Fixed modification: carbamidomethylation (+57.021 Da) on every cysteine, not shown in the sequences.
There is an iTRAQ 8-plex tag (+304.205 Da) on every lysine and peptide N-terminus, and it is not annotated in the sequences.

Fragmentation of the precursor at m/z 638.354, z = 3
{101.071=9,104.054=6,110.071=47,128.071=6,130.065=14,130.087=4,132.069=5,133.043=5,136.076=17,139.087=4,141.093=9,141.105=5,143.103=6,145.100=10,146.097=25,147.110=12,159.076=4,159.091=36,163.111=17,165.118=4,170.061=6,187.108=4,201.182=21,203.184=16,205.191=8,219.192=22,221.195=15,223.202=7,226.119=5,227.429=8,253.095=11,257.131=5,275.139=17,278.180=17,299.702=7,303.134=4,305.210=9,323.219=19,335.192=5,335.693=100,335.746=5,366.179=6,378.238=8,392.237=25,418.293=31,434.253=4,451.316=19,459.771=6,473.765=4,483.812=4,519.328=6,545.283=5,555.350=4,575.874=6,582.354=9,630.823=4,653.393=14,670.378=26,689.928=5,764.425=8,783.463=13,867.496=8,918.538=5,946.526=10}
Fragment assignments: y1 = 451.32 | y2 = 582.35 | y3 = 653.39 | b1 = 418.29 | b2 = 555.35 | b2^2 = 278.18 | b3 = 670.38 | b3^2 = 335.69 | b4 = 783.46 | b4^2 = 392.24 | b5 = 946.53 | b5^2 = 473.77 | y4-NH3 = 764.43 | imm(Q) = 101.07 | imm(M) = 104.05 | imm(H) = 110.07 | imm(Y) = 136.08 | imm(W) = 159.09 | tag ion = 305.21
Suggested sequence: LHDLYWQAMK
Confidence: 0.99
Mods: only the fixed ones
Chemical formula: C75[13C]14H137N21[15N]2O21S
Calculated monoisotopic mass: 1912.0490 Da
Share of listed intensity explained: 52%
Bonds covered: 8 of 9
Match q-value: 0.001

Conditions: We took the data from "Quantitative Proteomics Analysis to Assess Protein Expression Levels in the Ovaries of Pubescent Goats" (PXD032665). The biological source of the sample is Capra hircus. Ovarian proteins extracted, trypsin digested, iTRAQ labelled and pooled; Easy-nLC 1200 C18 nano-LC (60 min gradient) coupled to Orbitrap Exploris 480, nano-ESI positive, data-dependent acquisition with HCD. Sample details: strain: Anhui white goat; material: ovary; itraq mix: prepubertal and pubertal ovaries. Cleavage enzyme: trypsin.